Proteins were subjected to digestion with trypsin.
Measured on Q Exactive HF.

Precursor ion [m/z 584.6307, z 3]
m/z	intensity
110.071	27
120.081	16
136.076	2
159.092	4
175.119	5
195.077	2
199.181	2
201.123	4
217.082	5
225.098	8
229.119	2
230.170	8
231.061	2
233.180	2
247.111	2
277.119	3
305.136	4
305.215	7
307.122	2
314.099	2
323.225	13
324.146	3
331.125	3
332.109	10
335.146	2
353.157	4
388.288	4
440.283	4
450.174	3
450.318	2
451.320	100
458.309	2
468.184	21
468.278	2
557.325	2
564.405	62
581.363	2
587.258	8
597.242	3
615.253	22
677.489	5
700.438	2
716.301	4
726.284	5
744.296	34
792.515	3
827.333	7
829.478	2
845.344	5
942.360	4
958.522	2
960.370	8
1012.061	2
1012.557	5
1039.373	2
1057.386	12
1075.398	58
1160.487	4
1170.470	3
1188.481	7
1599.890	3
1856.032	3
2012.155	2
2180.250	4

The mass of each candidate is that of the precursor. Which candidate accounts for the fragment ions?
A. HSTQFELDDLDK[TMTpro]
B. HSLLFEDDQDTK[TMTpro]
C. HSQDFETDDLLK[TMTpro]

Result: C, HSQDFETDDLLK[TMTpro]. Compare the matched b and y ions: 2 for A, 2 for B and 13 for C.

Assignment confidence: very strong
Fragment assignments: 451.320 [y_1], 564.405 [y_2], 1075.398 [b_9], 744.296 [b_6], 110.071 [immonium H], 615.253 [b_5], 468.184 [b_4], 120.081 [immonium F], 1057.386 [b_9-18], 332.109 [int(TDD)], 225.098 [b_2], 960.370 [b_8], 587.258 [a_5], 305.215 [tag ion], 1188.481 [b_10], 827.333 [b_7-18], 217.082 [int(TD)], 845.344 [b_7], 726.284 [b_6-18], 677.489 [y_3], 716.301 [a_6], 201.123 [int(DL-28)], 942.360 [b_8-18], 353.157 [b_3], 1160.487 [a_10], 1170.470 [b_10-18], 450.174 [b_4-18], 331.125 [int(SQD)], 597.242 [b_5-18], 792.515 [y_4], 277.119 [int(FE)], 314.099 [int(TDD-18)], 335.146 [b_3-18], 231.061 [int(DD)], 229.119 [int(DL)]